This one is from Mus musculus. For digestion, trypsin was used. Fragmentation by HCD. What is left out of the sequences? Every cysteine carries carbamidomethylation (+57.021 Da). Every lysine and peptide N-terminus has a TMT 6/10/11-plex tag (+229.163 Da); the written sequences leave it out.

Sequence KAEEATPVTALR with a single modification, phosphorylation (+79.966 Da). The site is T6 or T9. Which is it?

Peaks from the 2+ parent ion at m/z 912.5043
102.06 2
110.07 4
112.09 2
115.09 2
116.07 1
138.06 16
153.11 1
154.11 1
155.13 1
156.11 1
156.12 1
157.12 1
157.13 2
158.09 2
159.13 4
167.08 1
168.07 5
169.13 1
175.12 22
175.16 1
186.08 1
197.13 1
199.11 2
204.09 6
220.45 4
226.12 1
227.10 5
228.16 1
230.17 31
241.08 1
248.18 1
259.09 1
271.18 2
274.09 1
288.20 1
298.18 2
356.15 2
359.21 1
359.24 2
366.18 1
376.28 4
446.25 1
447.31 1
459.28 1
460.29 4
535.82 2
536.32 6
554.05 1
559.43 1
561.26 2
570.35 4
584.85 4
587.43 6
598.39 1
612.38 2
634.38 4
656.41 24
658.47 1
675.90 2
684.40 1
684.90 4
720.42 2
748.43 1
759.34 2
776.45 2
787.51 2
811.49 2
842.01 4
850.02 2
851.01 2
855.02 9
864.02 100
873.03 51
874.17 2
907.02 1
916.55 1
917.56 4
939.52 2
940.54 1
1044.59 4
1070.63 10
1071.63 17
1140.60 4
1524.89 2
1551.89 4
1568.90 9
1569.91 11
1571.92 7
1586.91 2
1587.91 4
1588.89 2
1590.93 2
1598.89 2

So it is T6: KAEEAT[+79.9663]PVTALR. Take y4 at 460.29 and y6 at 656.41: this evidence fits T6 and not T9.

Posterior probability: 99%
Fragment annotation: 102.06: immonium E | 112.09: immonium R-17 | 158.09: y1-17 | 175.12: y1 | 230.17: tag ion | 271.18: y2-17 | 288.20: y2 | 359.24: y3 | 460.29: y4 | 535.82: b6-98(2+) | 559.43: a1 | 587.43: b1 | 656.41: y6 | 658.47: b2 | 684.40: b9-98(2+) | 787.51: b3 | 916.55: b4 | 939.52: y9-98 | 1070.63: b6-98